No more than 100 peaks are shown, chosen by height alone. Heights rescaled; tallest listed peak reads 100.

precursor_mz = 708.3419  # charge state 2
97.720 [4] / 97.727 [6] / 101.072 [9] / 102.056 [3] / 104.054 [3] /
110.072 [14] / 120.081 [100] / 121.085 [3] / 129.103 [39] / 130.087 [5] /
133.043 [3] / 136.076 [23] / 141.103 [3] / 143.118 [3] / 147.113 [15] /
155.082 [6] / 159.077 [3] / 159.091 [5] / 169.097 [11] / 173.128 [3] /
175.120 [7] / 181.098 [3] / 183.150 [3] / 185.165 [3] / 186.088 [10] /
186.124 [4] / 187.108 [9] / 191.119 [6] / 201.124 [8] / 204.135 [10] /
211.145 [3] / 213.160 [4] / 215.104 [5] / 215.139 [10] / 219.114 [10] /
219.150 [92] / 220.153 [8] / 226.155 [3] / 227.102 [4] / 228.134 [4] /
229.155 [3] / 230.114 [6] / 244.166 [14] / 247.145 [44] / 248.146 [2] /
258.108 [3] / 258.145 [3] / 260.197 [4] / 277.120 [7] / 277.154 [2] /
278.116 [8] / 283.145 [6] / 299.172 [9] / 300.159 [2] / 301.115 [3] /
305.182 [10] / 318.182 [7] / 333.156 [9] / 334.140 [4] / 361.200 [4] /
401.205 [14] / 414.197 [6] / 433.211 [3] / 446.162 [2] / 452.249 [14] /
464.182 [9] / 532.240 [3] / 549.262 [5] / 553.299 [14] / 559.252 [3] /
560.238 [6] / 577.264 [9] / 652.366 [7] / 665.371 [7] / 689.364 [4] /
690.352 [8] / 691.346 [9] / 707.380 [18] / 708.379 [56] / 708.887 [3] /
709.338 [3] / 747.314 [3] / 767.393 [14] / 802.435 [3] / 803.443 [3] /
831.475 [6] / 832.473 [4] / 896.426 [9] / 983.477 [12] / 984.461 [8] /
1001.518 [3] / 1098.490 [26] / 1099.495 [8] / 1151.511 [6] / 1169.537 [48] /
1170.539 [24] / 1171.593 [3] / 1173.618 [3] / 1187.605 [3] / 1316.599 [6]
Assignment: VFADSEDVTFTGK
Est. probability: 99%
PTMs: none; Monoisotopic mass: 1414.6616 Da; Error: +5.4 ppm; Share of listed intensity explained: 57%; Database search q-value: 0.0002; Precursor neutral mass: 1414.669 Da
Peak identities: Imm-F (120.081) | a2 (219.150) | y11 (1169.537) | b2 (247.145) | y1-H2O (129.103) | y10 (1098.490) | y11 iso1 (1170.539) | y1 (147.113) | y4 (452.249) | y5 (553.299) | y7 (767.393) | y9 (983.477) | y2 (204.135) | y3 (305.182) | internal-FA (219.114) | y8 (896.426) | y2-NH3 (187.108) | y10 iso1 (1099.495) | a2 iso1 (220.153) | internal-VT (201.124) | y6 (652.366) | b3 (318.182) | y11-H2O (1151.511) | y12 (1316.599) | internal-FA-CO (191.119) | y1-NH3 (130.087) | internal-DV (215.104) | y2-H2O (186.124) | internal-FAD (334.140) | Imm-E (102.056) | internal-VT-CO (173.128) | Imm-F iso1 (121.085) | internal-TG (159.077) | b4 (433.211) | b2 iso1 (248.146)

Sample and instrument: The sample material stems from Nematostella vectensis. Proteins were cut into peptides with trypsin. The instrument was Q Exactive, and the fragmentation method was HCD.